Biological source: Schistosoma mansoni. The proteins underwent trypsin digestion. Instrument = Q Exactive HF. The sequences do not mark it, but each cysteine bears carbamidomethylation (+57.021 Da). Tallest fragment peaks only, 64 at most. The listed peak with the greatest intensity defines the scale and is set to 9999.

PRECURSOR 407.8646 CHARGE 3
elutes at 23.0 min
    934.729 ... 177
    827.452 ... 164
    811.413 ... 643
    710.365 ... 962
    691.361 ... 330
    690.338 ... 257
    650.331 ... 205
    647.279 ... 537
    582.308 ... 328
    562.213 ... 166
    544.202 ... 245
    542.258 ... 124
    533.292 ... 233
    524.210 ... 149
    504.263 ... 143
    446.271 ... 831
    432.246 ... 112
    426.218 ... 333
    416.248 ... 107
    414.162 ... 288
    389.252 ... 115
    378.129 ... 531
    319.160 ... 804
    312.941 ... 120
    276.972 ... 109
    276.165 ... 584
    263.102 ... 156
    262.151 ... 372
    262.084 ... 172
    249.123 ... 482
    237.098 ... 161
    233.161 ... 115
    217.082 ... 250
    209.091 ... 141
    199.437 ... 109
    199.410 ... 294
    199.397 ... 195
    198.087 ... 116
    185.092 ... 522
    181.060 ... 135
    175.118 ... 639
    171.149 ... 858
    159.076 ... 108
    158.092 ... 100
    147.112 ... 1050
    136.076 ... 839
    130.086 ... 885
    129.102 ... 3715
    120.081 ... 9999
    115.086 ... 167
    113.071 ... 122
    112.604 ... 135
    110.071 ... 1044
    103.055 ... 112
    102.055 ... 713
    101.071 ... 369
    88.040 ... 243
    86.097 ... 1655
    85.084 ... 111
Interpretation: M[Oxidation]REVDEGITR (prob. 0.90)
Formula: C48H84N16O19S
Calculated mass: 1220.5819 Da
Error: -8.1 ppm
Matched intensity: 16%
Bonds covered: 6 of 9
Measured neutral mass: 1220.572 Da
Ions assigned: 86.097 is immonium L/I | 446.271 is y4 | 102.055 is immonium E | 175.118 is y1 | 276.165 is y2 | 647.279 is b5 | 690.338 is y6 | 88.040 is immonium D | 389.252 is y3 | 158.092 is y1-17
Likely also present: VVDPTGAGVHGGR/3 at m/z 407.88, with 426.218 is y4 | 582.308 is y6 | 710.365 is y8 | 811.413 is y9